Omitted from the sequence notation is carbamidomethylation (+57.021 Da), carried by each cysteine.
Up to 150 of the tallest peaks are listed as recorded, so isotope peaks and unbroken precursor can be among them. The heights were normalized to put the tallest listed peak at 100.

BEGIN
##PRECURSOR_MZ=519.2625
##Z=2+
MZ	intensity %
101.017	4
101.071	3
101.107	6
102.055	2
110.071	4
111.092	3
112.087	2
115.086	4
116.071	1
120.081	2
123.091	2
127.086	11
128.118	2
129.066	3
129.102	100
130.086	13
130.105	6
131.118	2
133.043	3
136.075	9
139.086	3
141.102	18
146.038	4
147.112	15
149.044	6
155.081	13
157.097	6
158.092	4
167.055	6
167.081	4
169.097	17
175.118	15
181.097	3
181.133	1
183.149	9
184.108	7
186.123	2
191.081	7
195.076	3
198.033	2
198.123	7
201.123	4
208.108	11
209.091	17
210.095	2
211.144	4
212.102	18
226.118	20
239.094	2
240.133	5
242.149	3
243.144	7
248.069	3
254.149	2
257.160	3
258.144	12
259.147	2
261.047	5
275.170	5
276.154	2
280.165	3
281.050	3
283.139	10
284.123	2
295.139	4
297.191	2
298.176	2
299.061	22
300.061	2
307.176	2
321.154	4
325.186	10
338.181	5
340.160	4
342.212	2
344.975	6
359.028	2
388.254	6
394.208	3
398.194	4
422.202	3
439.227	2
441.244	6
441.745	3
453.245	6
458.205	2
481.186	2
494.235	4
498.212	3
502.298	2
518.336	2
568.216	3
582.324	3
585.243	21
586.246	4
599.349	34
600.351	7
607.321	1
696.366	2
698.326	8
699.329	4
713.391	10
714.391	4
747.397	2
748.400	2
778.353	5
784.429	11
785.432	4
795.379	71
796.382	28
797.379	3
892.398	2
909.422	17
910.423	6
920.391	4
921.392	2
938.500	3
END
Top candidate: KNPLSCYR
Confidence in the match: 99%
Elemental formula: C44H72N14O13S
Precursor mass error: -1.9 ppm
Protein: Afamin (Afm, P36953)
Residues: 388-395
Protein's organism: Rattus norvegicus
Precursor neutral mass: 1036.510 Da
Stretches of unproven order: none
Annotated peaks: a1 101.107, imm R-NH3 112.087, imm C(cam) 133.043, imm Y 136.075, y1-NH3 158.092, y1 175.118, b2-NH3 226.118, b2 243.144, PLS-H2O internal 280.165, y4-H2O++ 284.123, PLS internal 298.176, y2-NH3 321.154, NPL internal 325.186, y2 338.181, y6++ 398.194, PLSC internal 458.205, y3-NH3 481.186, y3 498.212, y4-NH3 568.216, y4 585.243, y4 13C 586.246, y5 698.326, y5 13C 699.329, y6-NH3 778.353, y6 795.379, y6 13C 796.382, y6 13C2 797.379, y7-NH3 892.398, y7 909.422, y7 13C 910.423

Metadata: The material is from Rattus norvegicus. Experimental condition: method: nanoLC-MS/MS, data-dependent acquisition, label-free. Proteins were proteolysed with trypsin.